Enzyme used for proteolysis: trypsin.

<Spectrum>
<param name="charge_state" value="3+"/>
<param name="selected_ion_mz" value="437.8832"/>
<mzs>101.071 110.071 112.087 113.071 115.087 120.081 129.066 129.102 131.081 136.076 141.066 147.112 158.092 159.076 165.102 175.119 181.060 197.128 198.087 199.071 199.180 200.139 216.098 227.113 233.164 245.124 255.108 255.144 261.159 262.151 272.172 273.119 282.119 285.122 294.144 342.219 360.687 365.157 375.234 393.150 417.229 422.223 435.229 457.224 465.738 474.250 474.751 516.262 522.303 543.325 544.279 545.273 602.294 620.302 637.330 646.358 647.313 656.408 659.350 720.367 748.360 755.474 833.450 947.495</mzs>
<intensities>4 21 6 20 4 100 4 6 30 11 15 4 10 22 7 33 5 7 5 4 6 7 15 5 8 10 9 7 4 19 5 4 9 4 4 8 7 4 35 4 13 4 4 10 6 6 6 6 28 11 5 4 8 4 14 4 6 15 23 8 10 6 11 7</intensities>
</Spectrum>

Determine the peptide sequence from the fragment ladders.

Neutral precursor mass: 1310.628 Da, from m/z 437.8832 at charge 3+.

y series | from C-terminus | start H2O + H+ (19.018):
y1 175.119: +156.101 = R
y2 262.151: +87.032 = S
y3 375.234: +113.083 = L/I
y4 522.303: +147.069 = F
y5 637.330: +115.027 = D
MH+ minus the last y ion: 674.31 = a gap, left open

Reading the b ions from the N-terminus, with a proton (1.007) as the start:
b1 159.076: +158.069 = T with the terminal +57.02
b2 216.098: +57.022 = G

From b 216.098, y 637.330 and the neutral mass: 459.21 = a gap, left open

From these steps alone: [Carbamidomethyl]-TG(459.21 Da)DFLSR. Each L may be isoleucine.

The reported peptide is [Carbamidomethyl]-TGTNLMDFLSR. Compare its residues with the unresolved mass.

Gap 459.21 -> TNLM (459.215)
Peptide mass: 1310.629 Da (calculated).

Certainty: very likely
Marked peaks: 120.081 Imm-F | 375.234 y3 | 175.119 y1 | 131.081 a1 | 522.303 y4 | 159.076 b1 | 262.151 y2 | 216.098 b2 | 637.330 y5 | 245.124 y2-NH3 | 158.092 y1-NH3 | 255.108 int(GTN-H2O) | 233.164 int(FL-CO) | 112.087 Imm-R-NH3 | 198.087 b2-H2O | 273.119 int(GTN) | 620.302 y5-NH3 | 261.159 int(FL)